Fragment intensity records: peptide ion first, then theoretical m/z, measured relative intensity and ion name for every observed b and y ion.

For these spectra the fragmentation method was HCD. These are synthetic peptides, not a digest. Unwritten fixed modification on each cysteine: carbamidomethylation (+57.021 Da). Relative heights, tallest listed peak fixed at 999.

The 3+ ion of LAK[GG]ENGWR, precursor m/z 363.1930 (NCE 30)
mz:175.119 int:490 [y1]
mz:185.128 int:180 [b2]
mz:361.198 int:330 [y2]
mz:418.220 int:829 [y3]
mz:427.266 int:50 [b3]
mz:452.225 int:80 [y6++]
mz:532.263 int:619 [y4]
mz:556.309 int:50 [b4]
mz:661.305 int:999 [y5]

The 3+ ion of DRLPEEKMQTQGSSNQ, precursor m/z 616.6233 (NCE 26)
mz:147.076 int:829 [y1]
mz:261.119 int:210 [y2]
mz:272.135 int:80 [b2]
mz:348.151 int:60 [y3]
mz:370.682 int:20 [b6++]
mz:385.219 int:240 [b3]
mz:434.730 int:50 [b7++]
mz:435.183 int:20 [y4]
mz:492.205 int:50 [y5]
mz:500.250 int:80 [b8++]
mz:564.279 int:280 [b9++]
mz:614.803 int:180 [b10++]
mz:620.263 int:30 [y6]
mz:678.832 int:320 [b11++]
mz:707.343 int:300 [b12++]
mz:721.311 int:40 [y7]
mz:740.357 int:290 [b6]
mz:750.859 int:310 [b13++]
mz:794.375 int:360 [b14++]
mz:851.397 int:999 [b15++]
mz:868.452 int:60 [b7]
mz:999.493 int:30 [b8]
mz:1127.551 int:30 [b9]

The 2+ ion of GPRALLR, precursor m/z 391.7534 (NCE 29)
mz:155.081 int:100 [b2]
mz:175.119 int:999 [y1]
mz:288.203 int:50 [y2]
mz:311.183 int:110 [b3]
mz:363.243 int:60 [y6++]
mz:401.287 int:120 [y3]
mz:472.324 int:589 [y4]
mz:495.304 int:350 [b5]
mz:608.388 int:529 [b6]

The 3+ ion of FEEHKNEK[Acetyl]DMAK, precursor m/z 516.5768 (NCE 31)
mz:147.113 int:539 [y1]
mz:218.150 int:230 [y2]
mz:277.118 int:529 [b2]
mz:336.161 int:30 [b5++]
mz:349.190 int:350 [y3]
mz:393.182 int:40 [b6++]
mz:406.161 int:30 [b3]
mz:457.704 int:70 [b7++]
mz:464.217 int:250 [y4]
mz:503.255 int:250 [y8++]
mz:542.757 int:130 [b8++]
mz:543.220 int:80 [b4]
mz:571.785 int:969 [y9++]
mz:600.270 int:519 [b9++]
mz:634.323 int:230 [y5]
mz:636.306 int:979 [y10++]
mz:665.790 int:100 [b10++]
mz:671.315 int:80 [b5]
mz:700.827 int:999 [y11++]
mz:763.365 int:170 [y6]
mz:785.358 int:20 [b6]
mz:877.408 int:480 [y7]
mz:914.400 int:30 [b7]
mz:1005.503 int:300 [y8]
mz:1199.533 int:20 [b9]

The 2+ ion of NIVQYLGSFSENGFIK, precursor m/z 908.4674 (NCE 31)
mz:147.113 int:100 [y1]
mz:228.134 int:999 [b2]
mz:260.197 int:90 [y2]
mz:327.203 int:330 [b3]
mz:455.261 int:130 [b4]
mz:464.287 int:80 [y4]
mz:578.330 int:150 [y5]
mz:618.325 int:180 [b5]
mz:707.372 int:80 [y6]
mz:731.409 int:30 [b6]
mz:794.404 int:200 [y7]
mz:941.473 int:130 [y8]
mz:1028.505 int:200 [y9]
mz:1085.526 int:789 [y10]
mz:1198.610 int:400 [y11]
mz:1361.674 int:290 [y12]
mz:1489.732 int:90 [y13]
mz:1588.801 int:50 [y14]

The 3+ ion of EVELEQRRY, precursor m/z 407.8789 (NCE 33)
mz:182.081 int:140 [y1]
mz:229.118 int:30 [b2]
mz:247.645 int:10 [y3++]
mz:311.675 int:290 [y4++]
mz:338.182 int:60 [y2]
mz:376.196 int:280 [y5++]
mz:432.738 int:519 [y6++]
mz:497.259 int:999 [y7++]
mz:546.793 int:90 [y8++]

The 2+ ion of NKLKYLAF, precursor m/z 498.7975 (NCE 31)
mz:166.086 int:999 [y1]
mz:237.123 int:460 [y2]
mz:243.145 int:190 [b2]
mz:321.186 int:50 [y5++]
mz:356.229 int:190 [b3]
mz:380.739 int:30 [b6++]
mz:416.258 int:50 [b7++]
mz:441.776 int:70 [y7++]
mz:484.324 int:60 [b4]
mz:513.271 int:50 [y4]
mz:641.366 int:180 [y5]
mz:647.388 int:80 [b5]
mz:754.450 int:300 [y6]
mz:760.472 int:160 [b6]
mz:831.509 int:180 [b7]
mz:882.545 int:40 [y7]

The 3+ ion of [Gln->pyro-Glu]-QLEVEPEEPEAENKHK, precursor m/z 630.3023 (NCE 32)
mz:147.113 int:160 [y1]
mz:225.123 int:300 [b2]
mz:284.172 int:110 [y2]
mz:354.166 int:659 [b3]
mz:453.234 int:140 [b4]
mz:476.746 int:220 [y8++]
mz:526.310 int:60 [y4]
mz:541.267 int:80 [y9++]
mz:605.789 int:50 [y10++]
mz:654.315 int:999 [y11++]
mz:718.836 int:100 [y12++]
mz:726.389 int:80 [y6]
mz:768.370 int:60 [y13++]
mz:855.432 int:40 [y7]
mz:952.485 int:519 [y8]
mz:1081.527 int:110 [y9]
mz:1210.570 int:50 [y10]
mz:1307.623 int:40 [y11]

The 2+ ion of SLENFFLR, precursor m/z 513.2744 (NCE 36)
mz:175.119 int:280 [y1]
mz:201.123 int:260 [b2]
mz:288.203 int:170 [y2]
mz:330.166 int:30 [b3]
mz:435.271 int:230 [y3]
mz:582.340 int:230 [y4]
mz:696.383 int:529 [y5]
mz:825.425 int:999 [y6]
mz:938.509 int:20 [y7]

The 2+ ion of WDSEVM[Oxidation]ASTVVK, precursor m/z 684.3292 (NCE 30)
mz:147.113 int:440 [y1]
mz:246.181 int:390 [y2]
mz:302.114 int:719 [b2]
mz:345.250 int:120 [y3]
mz:389.146 int:250 [b3]
mz:425.739 int:190 [y8++]
mz:446.297 int:200 [y4]
mz:518.188 int:160 [b4]
mz:533.329 int:330 [y5]
mz:533.776 int:50 [y10++]
mz:604.366 int:519 [y6]
mz:617.257 int:90 [b5]
mz:751.402 int:939 [y7]
mz:850.470 int:819 [y8]
mz:979.513 int:300 [y9]
mz:1066.545 int:999 [y10]
mz:1181.572 int:609 [y11]